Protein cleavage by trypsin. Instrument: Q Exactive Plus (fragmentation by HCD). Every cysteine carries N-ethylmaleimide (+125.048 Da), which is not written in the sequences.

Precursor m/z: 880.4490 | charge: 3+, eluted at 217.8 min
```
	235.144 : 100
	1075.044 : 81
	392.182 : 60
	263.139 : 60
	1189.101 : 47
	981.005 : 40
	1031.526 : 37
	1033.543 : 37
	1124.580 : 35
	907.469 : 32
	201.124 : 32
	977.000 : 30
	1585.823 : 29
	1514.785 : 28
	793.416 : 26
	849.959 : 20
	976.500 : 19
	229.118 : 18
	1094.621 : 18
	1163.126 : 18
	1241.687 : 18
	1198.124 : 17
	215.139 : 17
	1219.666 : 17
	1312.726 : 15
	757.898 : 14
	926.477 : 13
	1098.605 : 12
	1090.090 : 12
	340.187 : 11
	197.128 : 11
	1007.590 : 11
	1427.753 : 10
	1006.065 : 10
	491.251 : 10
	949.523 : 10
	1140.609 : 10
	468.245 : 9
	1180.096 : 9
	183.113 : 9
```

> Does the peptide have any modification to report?
Nope.

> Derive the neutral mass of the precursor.
Multiplying (m/z − 1.00728) by 3 gives a neutral mass of 2638.325 Da.

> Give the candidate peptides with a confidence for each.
{"YVEVSTFDIASDAFSTFKELLTR": 0.99}

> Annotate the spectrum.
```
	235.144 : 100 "a(2)"
	1075.044 : 81 "y(19)^2"
	392.182 : 60 "b(3)"
	263.139 : 60 "b(2)"
	1189.101 : 47 "y(21)^2"
	981.005 : 40 "y(17)^2"
	1031.526 : 37 "y(18)^2"
	1033.543 : 37 "unknown"
	1124.580 : 35 "y(20)^2"
	907.469 : 32 "y(16)^2"
	201.124 : 32 "int VE-CO"
	977.000 : 30 "unknown"
	1585.823 : 29 "y(14)"
	1514.785 : 28 "y(13)"
	793.416 : 26 "y(14)^2"
	849.959 : 20 "y(15)^2"
	976.500 : 19 "unknown"
	229.118 : 18 "int VE"
	1094.621 : 18 "y(9)"
	1163.126 : 18 "unknown"
	1241.687 : 18 "y(10)"
	1198.124 : 17 "unknown"
	215.139 : 17 "int LT"
	1219.666 : 17 "unknown"
	1312.726 : 15 "y(11)"
	757.898 : 14 "y(13)^2"
	926.477 : 13 "unknown"
	1098.605 : 12 "unknown"
	1090.090 : 12 "unknown"
	340.187 : 11 "unknown"
	197.128 : 11 "int LT-H2O"
	1007.590 : 11 "y(8)"
	1427.753 : 10 "y(12)"
	1006.065 : 10 "unknown"
	491.251 : 10 "b(4)"
	949.523 : 10 "unknown"
	1140.609 : 10 "unknown"
	468.245 : 9 "unknown"
	1180.096 : 9 "y(21)-H2O^2"
	183.113 : 9 "unknown"
```

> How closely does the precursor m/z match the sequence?
Calculated m/z: 880.4462; error: +3.2 ppm.

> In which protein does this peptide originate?
Protein Mo25 (Mo25, P91891), residues 171 to 193.

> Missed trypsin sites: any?
The peptide has 1, after K18.